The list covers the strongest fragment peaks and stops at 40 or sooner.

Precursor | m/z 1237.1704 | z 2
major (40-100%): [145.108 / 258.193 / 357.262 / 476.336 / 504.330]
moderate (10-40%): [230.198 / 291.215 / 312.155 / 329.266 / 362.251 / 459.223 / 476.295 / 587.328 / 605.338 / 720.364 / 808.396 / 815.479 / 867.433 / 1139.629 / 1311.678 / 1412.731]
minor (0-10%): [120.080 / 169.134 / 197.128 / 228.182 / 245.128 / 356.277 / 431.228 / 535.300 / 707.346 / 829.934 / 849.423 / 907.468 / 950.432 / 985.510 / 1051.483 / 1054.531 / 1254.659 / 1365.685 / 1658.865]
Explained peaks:
  291.215 y1 +K(itraq4)
  362.251 y2 +A
  476.295 y3 +N
  605.338 y4 +E
  720.364 y5 +D
  867.433 y6 +F
  1139.629 y7 +K(itraq4)
  1254.659 y8 +D
  1311.678 y9 +G
  1412.731 y10 +T
  1658.865 y12 +FV
  829.934 y12^2
  985.510 y15^2 +PVD
  258.193 b1 +(itraq4)-I
  357.262 b2 +V
  504.330 b3 +F
  815.479 b6 +PVD
  587.328 y4-18
  849.423 y6-18
  230.198 a1
  329.266 a2
  476.336 a3
  169.134 int PV-28
  197.128 int PV
  245.128 int FP
  312.155 int PVD
  459.223 int FPVD
  535.300 int DK(itraq4)F
  120.080 F immonium
  145.108 tag ion
Assignment: (itraq4)-IVFPVDFVTGDK(itraq4)FDENAK(itraq4) (0.99)
Elemental formula: C107[13C]9H177N24[15N]3O32; Calculated mass: 2472.3266 Da; Error: -0.1 ppm; Share of listed intensity explained: 90%; Precursor neutral mass: 2472.326 Da; Stretches of unproven order: P4-D6, F7-V8

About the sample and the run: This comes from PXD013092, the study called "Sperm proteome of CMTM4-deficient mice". Species: Mus musculus. Experimental condition: material: sperm; itraq mix: Cmtm4 knockout and wild type. Proteins were subjected to digestion with trypsin. What were the spectra measured on? Q Exactive.